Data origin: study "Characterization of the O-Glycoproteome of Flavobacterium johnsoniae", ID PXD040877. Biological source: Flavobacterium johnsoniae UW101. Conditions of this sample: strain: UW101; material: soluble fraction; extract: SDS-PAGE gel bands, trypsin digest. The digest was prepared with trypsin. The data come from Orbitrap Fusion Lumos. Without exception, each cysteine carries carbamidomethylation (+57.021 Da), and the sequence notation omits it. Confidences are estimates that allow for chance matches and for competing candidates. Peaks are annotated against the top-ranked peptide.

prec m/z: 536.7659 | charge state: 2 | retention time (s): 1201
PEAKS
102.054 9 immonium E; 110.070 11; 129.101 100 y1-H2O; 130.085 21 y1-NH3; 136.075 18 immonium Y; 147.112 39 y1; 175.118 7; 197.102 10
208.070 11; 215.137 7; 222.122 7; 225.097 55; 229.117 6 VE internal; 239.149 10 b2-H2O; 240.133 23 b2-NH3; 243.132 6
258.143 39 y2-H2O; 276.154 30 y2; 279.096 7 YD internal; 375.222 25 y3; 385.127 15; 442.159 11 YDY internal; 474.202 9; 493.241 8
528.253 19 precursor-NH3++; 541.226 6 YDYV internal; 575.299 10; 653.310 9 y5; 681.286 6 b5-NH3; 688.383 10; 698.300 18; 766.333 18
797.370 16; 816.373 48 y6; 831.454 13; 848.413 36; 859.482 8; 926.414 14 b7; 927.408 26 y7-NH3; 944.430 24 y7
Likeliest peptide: KQYDYVEK
Est. probability: 99%
Other possibilities: none
Chemical formula: C49H73N11O16
Calculated monoisotopic mass: 1071.5237 Da
Error: -6.0 ppm
Explained intensity: 64%
Bond coverage: 6 of 7
Protein: ABC transporter related (Fjoh_4996, A5F9X7)
Species: Flavobacterium johnsoniae
Order taken from the database: D4-Y5
Probably co-isolated: SHCIAEVEK (2+), giving b2 225.097, b3 385.127, y5 575.299, y6 688.383, y7 848.413